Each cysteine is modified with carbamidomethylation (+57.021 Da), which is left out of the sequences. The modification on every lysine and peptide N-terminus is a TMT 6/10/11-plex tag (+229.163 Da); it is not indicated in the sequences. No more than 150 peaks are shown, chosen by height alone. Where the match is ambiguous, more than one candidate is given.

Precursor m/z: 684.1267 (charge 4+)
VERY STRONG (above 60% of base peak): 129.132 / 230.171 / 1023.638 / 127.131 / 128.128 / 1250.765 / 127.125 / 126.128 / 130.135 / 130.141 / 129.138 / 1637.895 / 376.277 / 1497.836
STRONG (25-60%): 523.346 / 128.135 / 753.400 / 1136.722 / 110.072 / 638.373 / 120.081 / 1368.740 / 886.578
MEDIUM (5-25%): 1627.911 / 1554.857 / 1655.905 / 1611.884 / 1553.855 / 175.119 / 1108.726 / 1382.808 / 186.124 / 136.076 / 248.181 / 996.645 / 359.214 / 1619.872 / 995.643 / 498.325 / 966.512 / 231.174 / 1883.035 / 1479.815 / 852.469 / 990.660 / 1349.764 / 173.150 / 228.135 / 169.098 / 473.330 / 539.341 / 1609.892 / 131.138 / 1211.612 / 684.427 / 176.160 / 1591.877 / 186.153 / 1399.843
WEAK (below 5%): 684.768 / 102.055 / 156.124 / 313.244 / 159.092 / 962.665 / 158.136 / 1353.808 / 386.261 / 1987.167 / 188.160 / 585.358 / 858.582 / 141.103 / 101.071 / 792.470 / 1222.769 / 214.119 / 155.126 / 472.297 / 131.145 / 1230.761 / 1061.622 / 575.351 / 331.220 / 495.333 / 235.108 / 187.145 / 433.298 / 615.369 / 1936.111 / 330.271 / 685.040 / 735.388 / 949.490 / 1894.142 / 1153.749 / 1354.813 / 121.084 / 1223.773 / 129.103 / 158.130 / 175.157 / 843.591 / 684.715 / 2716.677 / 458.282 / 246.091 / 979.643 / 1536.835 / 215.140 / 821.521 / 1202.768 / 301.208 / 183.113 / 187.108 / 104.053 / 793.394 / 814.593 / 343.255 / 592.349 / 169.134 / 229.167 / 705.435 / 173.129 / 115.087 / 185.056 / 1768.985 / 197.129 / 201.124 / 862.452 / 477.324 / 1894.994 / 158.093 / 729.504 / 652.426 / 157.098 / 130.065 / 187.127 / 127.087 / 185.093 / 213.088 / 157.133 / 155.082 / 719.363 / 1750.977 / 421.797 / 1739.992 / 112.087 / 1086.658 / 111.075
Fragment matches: 102.055 = imm(E), 104.053 = imm(M), 110.072 = imm(H), 111.075 = imm(H) iso1, 120.081 = imm(F), 121.084 = imm(F) iso1, 126.128 = tag reporter, 127.125 = tag reporter, 127.131 = tag reporter, 128.128 = tag reporter, 128.135 = tag reporter, 129.132 = tag reporter, 129.138 = tag reporter, 130.135 = tag reporter, 130.141 = tag reporter, 131.138 = tag reporter, 131.145 = tag reporter, 186.124 = int NV-CO, 187.127 = int NV-CO iso1, 187.145 = int TI-CO, 197.129 = int TI-H2O, 214.119 = int NV, 215.140 = int TI, 228.135 = int IN, 230.171 = intact tag, 231.174 = intact tag iso1, 246.091 = int NM, 331.220 = a1, 359.214 = b1, 376.277 = y1, 472.297 = b2, 523.346 = y2, 638.373 = y3, 735.388 = y4-H2O, 753.400 = y4, 852.469 = y5, 858.582 = a4, 886.578 = b4, 949.490 = y6-NH3, 966.512 = y6, 995.643 = a5, 1023.638 = b5, 1108.726 = a6, 1136.722 = b6, 1222.769 = a7, 1223.773 = a7 iso1, 1250.765 = b7, 1479.815 = b9-NH3, 1536.835 = b10-NH3, 1553.855 = b10, 1554.857 = b10 iso1
Possible peptides:
1. EIGKHINMDGTINVDDFK (0.99)
Elemental formula: C112[13C]12H200N27[15N]3O36S
Theoretical neutral mass: 2732.4776 Da
Precursor mass error: +0.0 ppm
Explained intensity: 71%
Bonds covered: 13 of 17
Taxon: Homo sapiens

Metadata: The sample comes from Homo sapiens. Experimental condition: strain: iPSC line with NKX2-1 GFP and SFTPC tdTomato reporters; material: iPSC-derived alveolar epithelial type 2 cells; genotype: doxycycline-inducible KRAS G12D in AAVS1; extract: whole proteome; tmt mix: doxycycline vs vehicle. Digestion: trypsin. Data acquired on Q Exactive HF-X. Processing: isotope clusters collapsed and converted to charge 1; other peaks left as measured.